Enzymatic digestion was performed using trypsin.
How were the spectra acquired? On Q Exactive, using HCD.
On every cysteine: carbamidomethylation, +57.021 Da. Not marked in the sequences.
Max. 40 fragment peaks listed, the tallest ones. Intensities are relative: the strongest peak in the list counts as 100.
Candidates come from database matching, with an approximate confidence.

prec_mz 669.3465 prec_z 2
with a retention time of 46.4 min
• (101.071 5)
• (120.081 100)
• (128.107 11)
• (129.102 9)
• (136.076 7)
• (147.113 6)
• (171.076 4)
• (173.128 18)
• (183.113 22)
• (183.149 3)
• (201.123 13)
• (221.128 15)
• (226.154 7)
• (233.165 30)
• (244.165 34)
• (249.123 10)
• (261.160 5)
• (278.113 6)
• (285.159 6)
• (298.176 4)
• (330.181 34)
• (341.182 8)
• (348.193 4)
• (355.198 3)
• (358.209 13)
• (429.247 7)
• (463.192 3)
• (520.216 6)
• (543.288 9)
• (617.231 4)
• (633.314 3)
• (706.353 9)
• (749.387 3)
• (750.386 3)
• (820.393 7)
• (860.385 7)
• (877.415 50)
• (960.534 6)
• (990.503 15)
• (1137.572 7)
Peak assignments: 120.081 = immonium F; 129.102 = y1-H2O; 136.076 = immonium Y; 147.113 = y1; 173.128 = a2; 183.113 = b2-H2O; 201.123 = b2; 221.128 = internal TF-CO; 226.154 = y2-H2O; 233.165 = internal FI-CO; 244.165 = y2; 249.123 = internal TF; 261.160 = internal FI; 278.113 = internal NY; 285.159 = internal IGN; 330.181 = b3-H2O; 341.182 = y3-NH3; 348.193 = b3; 358.209 = y3; 429.247 = y4; 463.192 = internal NYNA; 543.288 = y5; 706.353 = y6; 820.393 = y7; 860.385 = y8-NH3; 877.415 = y8; 990.503 = y9; 1137.572 = y10
Proposed peptide: VTFIGNYNANPK, probability 0.99
Intensity explained: 89%
Observed mass: 1336.678 Da
Residues whose order the peaks leave open: V1-T2